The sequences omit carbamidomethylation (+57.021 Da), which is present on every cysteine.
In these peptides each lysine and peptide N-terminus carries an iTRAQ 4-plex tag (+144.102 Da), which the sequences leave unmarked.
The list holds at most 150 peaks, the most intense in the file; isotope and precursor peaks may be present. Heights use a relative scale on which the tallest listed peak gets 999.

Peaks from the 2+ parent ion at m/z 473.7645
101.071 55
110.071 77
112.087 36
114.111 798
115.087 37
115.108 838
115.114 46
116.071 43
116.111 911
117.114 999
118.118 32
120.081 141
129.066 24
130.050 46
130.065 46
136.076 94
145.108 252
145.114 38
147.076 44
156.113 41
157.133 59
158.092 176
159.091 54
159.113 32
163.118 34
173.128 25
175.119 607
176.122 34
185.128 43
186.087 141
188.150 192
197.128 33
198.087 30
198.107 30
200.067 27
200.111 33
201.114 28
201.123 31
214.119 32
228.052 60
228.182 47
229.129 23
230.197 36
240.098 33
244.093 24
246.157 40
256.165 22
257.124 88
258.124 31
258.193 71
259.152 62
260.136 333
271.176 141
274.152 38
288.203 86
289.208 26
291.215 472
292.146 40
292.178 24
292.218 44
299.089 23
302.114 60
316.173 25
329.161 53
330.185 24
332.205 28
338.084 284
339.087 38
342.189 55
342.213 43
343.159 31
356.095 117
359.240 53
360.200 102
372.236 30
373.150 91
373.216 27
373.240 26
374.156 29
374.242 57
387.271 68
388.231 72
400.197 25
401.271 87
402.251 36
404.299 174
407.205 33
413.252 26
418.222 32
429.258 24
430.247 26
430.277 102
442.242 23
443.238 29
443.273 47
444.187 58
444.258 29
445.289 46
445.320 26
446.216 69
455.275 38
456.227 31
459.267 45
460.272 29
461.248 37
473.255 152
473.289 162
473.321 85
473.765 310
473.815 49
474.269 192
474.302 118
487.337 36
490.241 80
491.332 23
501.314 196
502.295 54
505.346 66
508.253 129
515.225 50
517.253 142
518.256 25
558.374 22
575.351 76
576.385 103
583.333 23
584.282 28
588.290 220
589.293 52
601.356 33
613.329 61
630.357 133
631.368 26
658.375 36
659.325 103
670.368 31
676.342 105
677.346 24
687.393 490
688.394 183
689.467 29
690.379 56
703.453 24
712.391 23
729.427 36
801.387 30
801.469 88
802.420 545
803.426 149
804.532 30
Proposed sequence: DWAAAIR
Assignment confidence: confident
Intensity explained: 52%
Bonds covered: 6 of 6
Protein: Sulfhydryl oxidase 2 (Qsox2, Q3TMX7)
Protein's organism: Mus musculus
What each peak is: y1 175.12, y2 288.20, y3 359.24, y4 430.28, y5 501.31, y6 687.39, b1 260.14, b2 446.22, b3 517.25, b4 588.29, b5 659.33, y1-NH3 158.09, y2-NH3 271.18, y3-NH3 342.21, y4-NH3 413.25, y6-NH3 670.37, a2 418.22, precursor²⁺ 473.77, int(AAA) 214.12, int(AAI) 256.17, int(WAA) 329.16, int(WAAA) 400.20, R-NH3 immonium 112.09, W immonium 159.09, whole tag 145.11, reporter ion 114.11, reporter ion 115.11, reporter ion 115.11, reporter ion 116.11, reporter ion 117.11, reporter ion M+1 118.12, y1 M+1 176.12, y2 M+1 289.21, precursor²⁺ M+1 474.27, b3 M+1 518.26, b4 M+1 589.29, y6 M+1 688.39

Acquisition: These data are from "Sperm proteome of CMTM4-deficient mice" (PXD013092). The analysed material came from Mus musculus. Sample details: material: sperm; itraq mix: Cmtm4 knockout and wild type. Proteolytic enzyme: trypsin. The data come from Q Exactive.